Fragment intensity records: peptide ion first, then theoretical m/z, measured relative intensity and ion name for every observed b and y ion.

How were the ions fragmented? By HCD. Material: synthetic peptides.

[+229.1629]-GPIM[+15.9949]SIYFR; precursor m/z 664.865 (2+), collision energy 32
1) peak 1154.612 20 = b8
2) peak 1042.539 18 = y8
3) peak 1007.543 32 = b7
4) peak 844.480 39 = b6
5) peak 832.402 5 = y6
6) peak 731.396 25 = b5
7) peak 685.367 16 = y5
8) peak 644.364 14 = b4
9) peak 598.335 16 = y4
10) peak 521.773 6 = y8 2+
11) peak 497.328 25 = b3
12) peak 485.251 12 = y3
13) peak 384.244 4 = b2
14) peak 322.187 12 = y2
15) peak 287.192 68 = b1
16) peak 175.119 100 = y1

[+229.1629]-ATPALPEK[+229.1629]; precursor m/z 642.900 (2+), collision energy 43
1) peak 883.545 7 = y6
2) peak 786.492 3 = y5
3) peak 715.455 8 = y4
4) peak 683.429 8 = b5
5) peak 602.371 74 = y3
6) peak 570.345 44 = b4
7) peak 505.318 14 = y2
8) peak 499.308 5 = b3
9) peak 402.255 64 = b2
10) peak 376.276 53 = y1
11) peak 358.231 24 = y4 2+
12) peak 301.207 100 = b1

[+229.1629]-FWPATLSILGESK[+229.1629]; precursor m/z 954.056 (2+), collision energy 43
1) peak 1344.794 3 = y11
2) peak 1032.572 3 = b7
3) peak 962.572 8 = y7
4) peak 945.540 3 = b6
5) peak 875.540 6 = y6
6) peak 832.456 6 = b5
7) peak 762.456 17 = y5
8) peak 731.408 8 = b4
9) peak 649.372 24 = y4
10) peak 592.350 4 = y3
11) peak 563.318 35 = b2
12) peak 463.308 22 = y2
13) peak 377.239 100 = b1
14) peak 376.276 21 = y1

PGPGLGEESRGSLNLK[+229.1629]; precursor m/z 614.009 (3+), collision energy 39
1) peak 871.984 23 = y15 2+
2) peak 860.540 9 = y6
3) peak 843.473 19 = y14 2+
4) peak 794.946 44 = y13 2+
5) peak 766.436 27 = y12 2+
6) peak 716.487 4 = y4
7) peak 709.894 85 = y11 2+
8) peak 681.383 10 = y10 2+
9) peak 616.862 19 = y9 2+
10) peak 603.403 13 = y3
11) peak 552.340 30 = y8 2+
12) peak 508.824 2 = y7 2+
13) peak 489.360 16 = y2
14) peak 422.240 6 = b5
15) peak 376.276 100 = y1
16) peak 309.156 17 = b4
17) peak 252.134 2 = b3
18) peak 155.081 79 = b2

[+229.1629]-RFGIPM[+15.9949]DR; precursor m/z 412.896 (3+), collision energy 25
1) peak 703.445 7 = b4
2) peak 590.361 3 = b3
3) peak 534.234 51 = y4
4) peak 531.784 76 = b7 2+
5) peak 474.270 18 = b6 2+
6) peak 437.181 3 = y3
7) peak 400.753 4 = b5 2+
8) peak 352.226 25 = b4 2+
9) peak 295.684 12 = b3 2+
10) peak 290.146 6 = y2
11) peak 267.621 38 = y4 2+
12) peak 267.173 3 = b2 2+
13) peak 193.639 14 = b1 2+
14) peak 175.119 100 = y1

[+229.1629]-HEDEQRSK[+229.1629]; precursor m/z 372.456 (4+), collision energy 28
1) peak 611.299 7 = b3
2) peak 560.793 79 = y7 2+
3) peak 496.272 100 = b2
4) peak 463.308 14 = y2
5) peak 438.759 71 = y5 2+
6) peak 376.276 14 = y1
7) peak 374.237 82 = y4 2+
8) peak 371.182 14 = b7 3+
9) peak 370.674 18 = b4 2+
10) peak 367.229 86 = b1
11) peak 342.172 4 = b6 3+
12) peak 310.208 14 = y3 2+
13) peak 306.153 57 = b3 2+
14) peak 248.639 21 = b2 2+
15) peak 184.118 64 = b1 2+

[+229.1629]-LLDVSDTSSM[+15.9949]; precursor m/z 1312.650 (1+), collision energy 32
1) peak 1147.604 7 = b9
2) peak 1060.572 11 = b8
3) peak 973.540 17 = b7
4) peak 872.493 59 = b6
5) peak 757.466 16 = b5
6) peak 670.434 31 = b4
7) peak 571.365 100 = b3
8) peak 456.338 19 = b2
9) peak 343.254 22 = b1
10) peak 253.085 1 = y2